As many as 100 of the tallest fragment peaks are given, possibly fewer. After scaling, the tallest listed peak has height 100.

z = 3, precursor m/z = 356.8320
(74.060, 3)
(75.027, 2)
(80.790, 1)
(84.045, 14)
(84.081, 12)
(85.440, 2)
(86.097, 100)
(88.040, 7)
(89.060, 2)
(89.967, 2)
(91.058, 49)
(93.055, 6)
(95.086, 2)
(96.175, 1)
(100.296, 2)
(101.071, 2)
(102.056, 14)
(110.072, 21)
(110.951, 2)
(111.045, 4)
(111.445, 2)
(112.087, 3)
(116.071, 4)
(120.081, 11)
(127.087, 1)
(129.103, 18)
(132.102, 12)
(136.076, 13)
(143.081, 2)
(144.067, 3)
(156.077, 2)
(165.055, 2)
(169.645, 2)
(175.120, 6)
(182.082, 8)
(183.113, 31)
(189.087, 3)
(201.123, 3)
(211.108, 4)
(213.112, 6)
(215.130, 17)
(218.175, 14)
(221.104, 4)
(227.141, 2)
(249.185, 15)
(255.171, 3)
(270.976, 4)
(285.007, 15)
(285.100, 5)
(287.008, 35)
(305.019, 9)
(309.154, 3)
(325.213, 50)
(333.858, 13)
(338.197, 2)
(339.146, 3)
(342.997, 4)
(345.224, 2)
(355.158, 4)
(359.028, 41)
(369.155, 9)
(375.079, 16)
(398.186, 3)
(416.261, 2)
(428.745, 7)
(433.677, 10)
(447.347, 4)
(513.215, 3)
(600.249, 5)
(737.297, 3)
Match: M[Oxidation]HIDSHEAL, probability 99%
Mass error: +3.3 ppm; Matched intensity: 30%; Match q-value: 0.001; Order not shown by the fragments: M1-H2
Ion assignments:
84.045 → imm E-H2O
86.097 → imm L/I
88.040 → imm D
102.056 → imm E
110.072 → imm H
132.102 → y1
221.104 → b2-CH4SO
285.100 → b2
369.155 → b6++
398.186 → b3
433.677 → b7++
513.215 → b4
600.249 → b5
737.297 → b6

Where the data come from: In terms of species, the sample is from Homo sapiens. Recorded for this sample: extract: MHC class I immunoprecipitated peptides. Data were acquired on peptides that had not been treated with a protease. The peptides were measured on orbitrap.